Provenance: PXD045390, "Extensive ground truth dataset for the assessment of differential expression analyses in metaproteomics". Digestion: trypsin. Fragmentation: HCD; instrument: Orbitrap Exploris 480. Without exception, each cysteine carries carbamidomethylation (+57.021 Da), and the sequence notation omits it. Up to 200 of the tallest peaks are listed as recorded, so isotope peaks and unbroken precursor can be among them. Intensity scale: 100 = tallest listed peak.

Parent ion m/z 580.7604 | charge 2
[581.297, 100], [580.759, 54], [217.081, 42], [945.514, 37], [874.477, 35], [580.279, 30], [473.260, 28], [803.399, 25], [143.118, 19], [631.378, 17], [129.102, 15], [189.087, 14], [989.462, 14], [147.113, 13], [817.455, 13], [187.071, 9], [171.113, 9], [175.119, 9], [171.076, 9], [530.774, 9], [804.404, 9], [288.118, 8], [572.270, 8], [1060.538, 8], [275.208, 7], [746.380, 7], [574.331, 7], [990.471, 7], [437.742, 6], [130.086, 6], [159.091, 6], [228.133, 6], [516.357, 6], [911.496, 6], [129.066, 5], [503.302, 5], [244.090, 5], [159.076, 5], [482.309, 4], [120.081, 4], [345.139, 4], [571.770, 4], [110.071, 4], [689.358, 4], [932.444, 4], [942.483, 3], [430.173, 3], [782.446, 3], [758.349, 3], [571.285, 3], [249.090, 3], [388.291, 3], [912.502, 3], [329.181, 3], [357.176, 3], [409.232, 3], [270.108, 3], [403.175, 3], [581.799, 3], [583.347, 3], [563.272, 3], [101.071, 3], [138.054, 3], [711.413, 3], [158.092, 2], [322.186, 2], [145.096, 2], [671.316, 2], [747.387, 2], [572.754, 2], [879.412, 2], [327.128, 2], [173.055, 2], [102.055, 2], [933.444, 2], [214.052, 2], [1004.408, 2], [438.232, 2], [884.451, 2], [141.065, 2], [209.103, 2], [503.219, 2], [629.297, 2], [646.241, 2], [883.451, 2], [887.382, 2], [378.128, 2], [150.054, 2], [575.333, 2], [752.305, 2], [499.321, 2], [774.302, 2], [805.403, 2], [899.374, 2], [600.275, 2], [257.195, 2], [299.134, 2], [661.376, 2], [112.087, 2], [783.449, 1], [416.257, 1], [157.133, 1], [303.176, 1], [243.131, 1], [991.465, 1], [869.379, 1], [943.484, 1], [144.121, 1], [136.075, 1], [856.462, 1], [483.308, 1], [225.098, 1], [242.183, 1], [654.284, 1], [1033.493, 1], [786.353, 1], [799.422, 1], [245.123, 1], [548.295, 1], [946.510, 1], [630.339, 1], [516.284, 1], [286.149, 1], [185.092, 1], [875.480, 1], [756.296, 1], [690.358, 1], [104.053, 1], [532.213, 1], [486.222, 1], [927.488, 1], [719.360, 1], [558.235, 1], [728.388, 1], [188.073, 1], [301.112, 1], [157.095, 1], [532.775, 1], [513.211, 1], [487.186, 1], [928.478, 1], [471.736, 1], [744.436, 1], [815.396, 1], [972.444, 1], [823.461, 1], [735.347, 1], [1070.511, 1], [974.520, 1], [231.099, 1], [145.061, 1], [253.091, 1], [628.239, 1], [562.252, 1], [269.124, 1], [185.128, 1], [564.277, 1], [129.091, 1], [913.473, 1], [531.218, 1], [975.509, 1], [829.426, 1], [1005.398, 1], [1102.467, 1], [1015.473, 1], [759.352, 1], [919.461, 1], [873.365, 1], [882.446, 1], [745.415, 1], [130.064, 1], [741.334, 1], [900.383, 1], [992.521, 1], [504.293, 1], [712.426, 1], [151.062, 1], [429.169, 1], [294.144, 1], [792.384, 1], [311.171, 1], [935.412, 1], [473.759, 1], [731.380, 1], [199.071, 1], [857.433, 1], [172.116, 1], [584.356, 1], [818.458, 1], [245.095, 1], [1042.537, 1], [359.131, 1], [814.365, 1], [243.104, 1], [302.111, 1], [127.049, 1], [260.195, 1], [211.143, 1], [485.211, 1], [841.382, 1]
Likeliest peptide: RMDEYGFSR, probability 90%
Mods: none
Monoisotopic mass: 1159.5080 Da
Precursor error: -1.5 ppm
Explained intensity: 11%
Bond coverage: 7 of 8
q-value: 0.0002
Precursor neutral mass: 1159.506 Da
Residues whose order the peaks leave open: Y5-G6
Fragment ions: y1 at 175.119, y5 at 629.297, y6 at 758.349, y7 at 873.365, y8 at 1004.408, b3 at 403.175, b4 at 532.213, b6 at 752.305, b7 at 899.374, y1-17 at 158.092, y2-17 at 245.123, p^2 at 580.759, imm(E) at 102.055, imm(M) at 104.053, imm(R-17) at 112.087, imm(F) at 120.081, imm(Y) at 136.075, y6+i at 759.352, b7+i at 900.383
Probably co-isolated: TDAGWDQLKK/2 at m/z 581.30, with y1 at 147.113, b2 at 217.081, y2 at 275.208, b3 at 288.118, b4 at 345.139, y3 at 388.291, b5 at 531.218, y5 at 631.378, b6 at 646.241, b7 at 774.302, y6 at 817.455, y7 at 874.477, b8 at 887.382, y8 at 945.514, y9 at 1060.538